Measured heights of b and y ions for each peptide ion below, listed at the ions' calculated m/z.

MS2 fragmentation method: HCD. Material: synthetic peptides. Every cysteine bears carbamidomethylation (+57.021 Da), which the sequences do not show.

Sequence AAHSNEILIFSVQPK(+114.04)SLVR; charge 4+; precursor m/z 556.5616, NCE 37
1274.722: 7 = y_10
1127.653: 15 = y_9
1040.621: 9 = y_8
949.510: 3 = b_9
941.553: 29 = y_7
836.426: 19 = b_8
813.494: 100 = y_6
723.342: 37 = b_7
716.441: 6 = y_5
637.864: 2 = y_10 2+
610.258: 71 = b_6
481.215: 8 = b_5
474.303: 15 = y_4
463.273: 3 = y_11 3+
418.717: 1 = b_8 2+
407.251: 28 = y_6 2+
387.271: 3 = y_3
367.172: 7 = b_4
362.175: 2 = b_7 2+
305.633: 4 = b_6 2+
280.140: 11 = b_3
274.187: 3 = y_2
175.119: 11 = y_1

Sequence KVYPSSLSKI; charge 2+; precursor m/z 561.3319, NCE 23
993.562: 52 = y_9
990.562: 12 = b_9
894.493: 100 = y_8
862.467: 49 = b_8
775.435: 28 = b_7
731.430: 88 = y_7
662.351: 5 = b_6
634.377: 6 = y_6
575.319: 3 = b_5
547.345: 3 = y_5
495.785: 18 = b_9 2+
488.287: 2 = b_4
460.313: 3 = y_4
447.750: 11 = y_8 2+
391.234: 58 = b_3
366.219: 3 = y_7 2+
347.229: 11 = y_3
260.197: 17 = y_2
228.171: 34 = b_2
132.102: 9 = y_1

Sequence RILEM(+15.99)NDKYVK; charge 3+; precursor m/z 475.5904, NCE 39
1016.519: 4 = b_8
888.424: 15 = b_7
773.397: 6 = b_6
766.409: 5 = y_6
659.354: 12 = b_5
652.366: 13 = y_5
590.295: 8 = b_9 2+
578.289: 10 = y_9 2+
537.340: 13 = y_4
512.319: 100 = b_4
409.245: 22 = y_3
383.708: 1 = y_6 2+
383.277: 90 = b_3
330.181: 2 = b_5 2+
326.687: 2 = y_5 2+
270.192: 44 = b_2
269.173: 3 = y_4 2+
256.663: 1 = b_4 2+
246.181: 23 = y_2
147.113: 61 = y_1

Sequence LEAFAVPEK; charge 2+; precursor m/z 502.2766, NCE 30
890.462: 18 = y_8
761.419: 69 = y_7
690.382: 21 = y_6
543.314: 19 = y_5
532.277: 2 = b_5
472.277: 9 = y_4
373.208: 100 = y_3
345.695: 2 = y_6 2+
314.171: 14 = b_3
276.155: 2 = y_2
243.134: 58 = b_2
147.113: 8 = y_1

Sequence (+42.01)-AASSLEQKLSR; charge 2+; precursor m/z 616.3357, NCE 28
1118.616: 8 = y_10
1057.552: 4 = b_10
1047.579: 33 = y_9
970.520: 9 = b_9
960.547: 50 = y_8
873.515: 43 = y_7
760.431: 75 = y_6
631.389: 54 = y_5
601.283: 11 = b_6
559.812: 100 = y_10 2+
529.280: 1 = b_10 2+
524.293: 93 = y_9 2+
503.330: 25 = y_4
480.777: 42 = y_8 2+
472.240: 10 = b_5
437.261: 18 = y_7 2+
380.719: 5 = y_6 2+
375.235: 33 = y_3
359.156: 15 = b_4
272.124: 22 = b_3
262.151: 35 = y_2
185.092: 45 = b_2
175.119: 15 = y_1